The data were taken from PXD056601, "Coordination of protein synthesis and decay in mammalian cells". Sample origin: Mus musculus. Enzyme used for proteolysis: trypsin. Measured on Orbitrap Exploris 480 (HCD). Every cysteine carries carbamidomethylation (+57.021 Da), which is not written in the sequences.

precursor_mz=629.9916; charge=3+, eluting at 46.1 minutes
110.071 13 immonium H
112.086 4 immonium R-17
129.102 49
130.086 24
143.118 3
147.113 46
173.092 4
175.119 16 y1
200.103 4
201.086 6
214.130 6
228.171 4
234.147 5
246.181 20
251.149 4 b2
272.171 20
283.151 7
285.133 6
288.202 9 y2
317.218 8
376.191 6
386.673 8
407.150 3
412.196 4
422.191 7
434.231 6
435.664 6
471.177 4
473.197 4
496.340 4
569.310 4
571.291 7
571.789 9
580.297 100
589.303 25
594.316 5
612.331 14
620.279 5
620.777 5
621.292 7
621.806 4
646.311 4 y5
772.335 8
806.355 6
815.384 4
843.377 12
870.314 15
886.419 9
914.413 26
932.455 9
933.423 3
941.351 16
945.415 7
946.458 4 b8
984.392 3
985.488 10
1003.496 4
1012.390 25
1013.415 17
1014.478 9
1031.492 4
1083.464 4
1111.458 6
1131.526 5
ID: LHSHQLTEPAKDQDLR
Confidence in the match: fairly high
Molecular formula: C80H130N26O27 | Precursor error: -3.7 ppm | Matched intensity: 8% | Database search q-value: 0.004 | Organism: Mus musculus | Residues whose order the peaks leave open: L1-H2, S3-E8, P9-K11, D12-D14